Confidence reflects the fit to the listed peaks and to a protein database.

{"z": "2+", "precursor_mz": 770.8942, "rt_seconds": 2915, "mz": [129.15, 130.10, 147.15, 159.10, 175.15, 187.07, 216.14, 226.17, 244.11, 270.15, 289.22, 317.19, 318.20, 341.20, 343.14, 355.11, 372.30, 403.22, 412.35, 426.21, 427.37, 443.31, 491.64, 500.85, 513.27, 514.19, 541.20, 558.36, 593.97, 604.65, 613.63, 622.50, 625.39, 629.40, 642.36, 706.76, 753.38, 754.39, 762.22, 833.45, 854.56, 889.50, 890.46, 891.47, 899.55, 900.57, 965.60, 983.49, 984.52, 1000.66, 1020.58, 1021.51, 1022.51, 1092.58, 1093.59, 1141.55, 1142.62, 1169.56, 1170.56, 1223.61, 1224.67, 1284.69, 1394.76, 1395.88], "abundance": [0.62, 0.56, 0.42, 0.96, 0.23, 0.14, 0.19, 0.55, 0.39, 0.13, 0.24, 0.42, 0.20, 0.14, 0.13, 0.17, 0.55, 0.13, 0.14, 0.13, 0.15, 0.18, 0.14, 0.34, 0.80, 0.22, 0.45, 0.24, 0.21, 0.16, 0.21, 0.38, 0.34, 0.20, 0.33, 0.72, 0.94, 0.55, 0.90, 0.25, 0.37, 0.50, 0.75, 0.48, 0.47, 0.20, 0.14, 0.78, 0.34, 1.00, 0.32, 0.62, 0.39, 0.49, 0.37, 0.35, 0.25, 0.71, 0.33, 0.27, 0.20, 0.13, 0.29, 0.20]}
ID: [-17.0265]-QWGWTQGRWPKK
Match confidence: 0.99
Formula: C74H101N21O16
Calculated monoisotopic mass: 1539.7735 Da
Share of listed intensity explained: 51%
Bonds covered: 7 of 11
From protein: Large ribosomal subunit protein uL22 (RPL17, P18621)
Protein positions: 75-86
Protein's organism: Homo sapiens
Measured neutral mass: 1539.774 Da
Order not shown by the fragments: Q1-W2, Q6-R8, P10-K11
Peak annotations: y8 = 1000.66; imm(W) = 159.10; b6-NH3 = 753.38; parent-H2O++ = 762.22; a4 = 513.27; b8 = 983.49; b9 = 1169.56; y1-H2O = 129.15; b6-NH3 iso1 = 754.39; y3 = 372.30; y7 = 899.55; b4 = 541.20; y1 = 147.15; y10++ = 622.50; b8 iso1 = 984.52; y8++ = 500.85; b5 = 642.36; b9 iso1 = 1170.56; b11 = 1394.76; y4 = 558.36; y9++ = 593.97; b11 iso1 = 1395.88; y7 iso1 = 900.57; b3 = 355.11; a2 = 270.15

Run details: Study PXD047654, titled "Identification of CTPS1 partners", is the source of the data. The sample originates from Homo sapiens. Sample conditions: strain: HEK293T; material: cells; extract: GFP-Trap immunoprecipitate, on-bead tryptic digest. For digestion, trypsin was used. Recorded with HCD fragmentation (instrument: Orbitrap Fusion). Fragments were measured at unit resolution, so match them within 0.5 m/z.